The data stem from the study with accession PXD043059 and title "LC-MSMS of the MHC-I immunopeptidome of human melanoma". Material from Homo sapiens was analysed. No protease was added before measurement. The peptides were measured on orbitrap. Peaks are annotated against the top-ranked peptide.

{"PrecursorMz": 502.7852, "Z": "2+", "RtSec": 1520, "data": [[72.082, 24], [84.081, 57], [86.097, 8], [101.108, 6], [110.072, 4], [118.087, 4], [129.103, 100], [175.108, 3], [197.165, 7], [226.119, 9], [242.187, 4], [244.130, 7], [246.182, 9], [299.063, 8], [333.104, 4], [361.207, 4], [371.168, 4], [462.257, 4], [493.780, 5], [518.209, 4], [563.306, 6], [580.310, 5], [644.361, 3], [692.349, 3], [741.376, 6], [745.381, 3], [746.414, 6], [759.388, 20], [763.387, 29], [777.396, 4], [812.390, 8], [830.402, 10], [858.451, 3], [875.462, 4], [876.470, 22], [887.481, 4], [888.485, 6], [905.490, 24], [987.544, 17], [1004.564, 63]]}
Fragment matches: 118.087 -> y1 +V, 246.182 -> y2 +K, 361.207 -> y3 +D, 462.257 -> y4 +T, 563.306 -> y5 +T, 692.349 -> y6 +E, 763.387 -> y7 +A, 876.470 -> y8 +L, 242.187 -> b2 +KL, 644.361 -> b6, 759.388 -> b7 +D, 887.481 -> b8 +K, 745.381 -> y7-H2O, 858.451 -> y8-H2O, 741.376 -> b7-H2O, 101.108 -> a1, 493.780 -> precursor-H2O^2, 1004.564 -> precursor, 72.082 -> immonium V, 84.081 -> immonium K-NH3, 86.097 -> immonium L/I
Ranked matches:
#1 KLAETTDKV (confident, 99%)
Modifications: none
Monoisotopic mass: 1003.5550 Da
Error: +0.9 ppm
Cleavages seen: 8 of 8
Protein match: Tyrosine-protein phosphatase non-receptor type 11 (PTPN11, Q06124)
Measured neutral mass: 1003.556 Da